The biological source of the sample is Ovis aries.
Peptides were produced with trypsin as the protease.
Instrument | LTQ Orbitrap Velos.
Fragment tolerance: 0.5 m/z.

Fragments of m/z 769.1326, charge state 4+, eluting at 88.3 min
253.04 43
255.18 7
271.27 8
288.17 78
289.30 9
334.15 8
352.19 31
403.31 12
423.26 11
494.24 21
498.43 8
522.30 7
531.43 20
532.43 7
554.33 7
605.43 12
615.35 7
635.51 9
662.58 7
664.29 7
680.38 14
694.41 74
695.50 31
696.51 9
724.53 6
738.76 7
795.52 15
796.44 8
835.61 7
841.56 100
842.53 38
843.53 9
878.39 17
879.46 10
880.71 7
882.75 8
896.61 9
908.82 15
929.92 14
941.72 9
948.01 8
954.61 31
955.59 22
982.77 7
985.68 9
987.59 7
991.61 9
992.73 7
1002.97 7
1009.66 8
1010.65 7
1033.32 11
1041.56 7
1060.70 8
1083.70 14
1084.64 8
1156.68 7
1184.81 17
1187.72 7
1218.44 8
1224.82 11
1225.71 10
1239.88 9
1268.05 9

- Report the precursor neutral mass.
  It comes to 3072.501 Da, via (m/z − 1.00728) × 4.

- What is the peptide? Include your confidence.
  - DHVAAWDTIFNKAEKYTEIFYQDLR	confident

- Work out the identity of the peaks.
    253.04 b2+
  271.27 y2-NH3+
  288.17 y2+
  334.15 b3-H2O+
  352.19 b3+
  403.31 y3+
  423.26 b4+
  494.24 b5+
  531.43 y4+
  532.43 y4+ 13C
  680.38 b6+
  694.41 y5+
  695.50 y5+ 13C
  795.52 b7+
  796.44 b7+ 13C
  841.56 y6+
  842.53 y6+ 13C
  878.39 b8-H2O+
  879.46 b8-H2O+ 13C
  896.61 b8+
  954.61 y7+
  955.59 y7+ 13C
  991.61 b9-H2O+
  992.73 b9-H2O+ 13C
  1009.66 b9+
  1033.32 y16++
  1060.70 b18++
  1083.70 y8+
  1084.64 y8+ 13C
  1156.68 b10+
  1184.81 y9+

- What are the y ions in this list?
  y2, y3, y4, y5, y6, y7, y8, y9 and y16.

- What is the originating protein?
  Cholesterol side-chain cleavage enzyme, mitochondrial (CYP11A1, P79202), residues 265 to 289; number of other genes with the same peptide: 1.